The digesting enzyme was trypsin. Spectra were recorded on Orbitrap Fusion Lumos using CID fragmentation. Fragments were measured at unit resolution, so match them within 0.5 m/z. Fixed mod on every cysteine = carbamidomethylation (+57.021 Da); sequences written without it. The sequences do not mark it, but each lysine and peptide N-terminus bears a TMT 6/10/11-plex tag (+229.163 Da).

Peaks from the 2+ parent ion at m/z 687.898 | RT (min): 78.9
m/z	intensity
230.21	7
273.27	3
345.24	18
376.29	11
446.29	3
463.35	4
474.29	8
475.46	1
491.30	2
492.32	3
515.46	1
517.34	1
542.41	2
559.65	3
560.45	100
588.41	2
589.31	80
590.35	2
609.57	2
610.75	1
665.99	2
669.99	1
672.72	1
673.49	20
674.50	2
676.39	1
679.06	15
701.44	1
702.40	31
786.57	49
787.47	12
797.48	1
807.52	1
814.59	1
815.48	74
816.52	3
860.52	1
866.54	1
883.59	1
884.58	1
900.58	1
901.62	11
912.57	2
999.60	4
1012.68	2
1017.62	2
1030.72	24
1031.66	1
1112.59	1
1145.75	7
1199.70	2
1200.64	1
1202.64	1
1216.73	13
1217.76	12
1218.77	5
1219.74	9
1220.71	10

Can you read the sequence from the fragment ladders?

The precursor sits at m/z 687.898 with charge 2+, so the neutral mass is 1373.781 Da.

y ladder from the C-terminus, baseline water + proton = 19.018:
y1 376.29: +357.27 = K(+229.16)
y2 463.35: +87.06 = S
y3 560.45: +97.10 = P
y4 673.49: +113.04 = L/I
y5 786.57: +113.08 = L/I
y6 901.62: +115.05 = D
y7 1030.72: +129.10 = E
Delta mass, final y ion to intact peptide (MH+): 344.07 = D with the terminal +229.16

In the b series, reading runs from the N-terminus and begins at a proton (1.007):
b1 345.24: +344.23 = D with the terminal +229.16
b2 474.29: +129.05 = E
b3 589.31: +115.02 = D
b4 702.40: +113.09 = L/I
b5 815.48: +113.08 = L/I
b6 912.57: +97.09 = P
b7 999.60: +87.03 = S
Gap from the last b ion to MH+ - H2O: 357.18 = K(+229.16)

Record: peptide DEDLLPSK, matched; mass 1373.781 Da, calculated. The ladders do not distinguish L from I.

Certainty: very high
Assignments:
- y1 +K, 376.29
- y2 +S, 463.35
- y3 +P, 560.45
- y4 +L, 673.49
- y5 +L, 786.57
- y6 +D, 901.62
- y7 +E, 1030.72
- b1 +D, 345.24
- b2 +E, 474.29
- b3 +D, 589.31
- b4 +L, 702.40
- b5 +L, 815.48
- b6 +P, 912.57
- b7 +S, 999.60
- y3-H2O, 542.41
- parent-H2O(2+), 679.06
- b2 M+1, 475.46
- b3 M+1, 590.35
- y5 M+1, 787.47
- b5 M+1, 816.52
- y7 M+1, 1031.66